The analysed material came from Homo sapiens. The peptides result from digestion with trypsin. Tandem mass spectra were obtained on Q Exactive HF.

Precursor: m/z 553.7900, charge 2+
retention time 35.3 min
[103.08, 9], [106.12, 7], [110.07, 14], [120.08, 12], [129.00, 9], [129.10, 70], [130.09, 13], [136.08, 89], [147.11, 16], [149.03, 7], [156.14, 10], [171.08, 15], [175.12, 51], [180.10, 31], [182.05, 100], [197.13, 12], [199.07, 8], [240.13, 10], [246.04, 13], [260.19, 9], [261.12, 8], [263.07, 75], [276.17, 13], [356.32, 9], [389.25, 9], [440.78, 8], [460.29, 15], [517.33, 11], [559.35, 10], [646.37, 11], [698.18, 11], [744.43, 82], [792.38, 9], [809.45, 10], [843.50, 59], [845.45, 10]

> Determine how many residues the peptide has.
9 residues in total.

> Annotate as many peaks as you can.
- y1 +K, 147.11
- y2 +L, 260.19
- y4 +EK, 517.33
- y5 +E, 646.37
- b2 +[Gln->pyro-Glu]-QS, 199.07
- y1-H2O, 129.10
- y1-NH3, 130.09
- b2-NH3, 182.05
- a2, 171.08
- Y immonium, 136.08

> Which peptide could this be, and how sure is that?
1. [Gln->pyro-Glu]-QSVYEEKLK - 95%
Likely interfering peptide: DM[Oxidation]VGQVAITR (2+, m/z 553.29): y1 175.12, b2 263.07, y2 276.17, y4 460.29, y5 559.35, y7 744.43, y8 843.50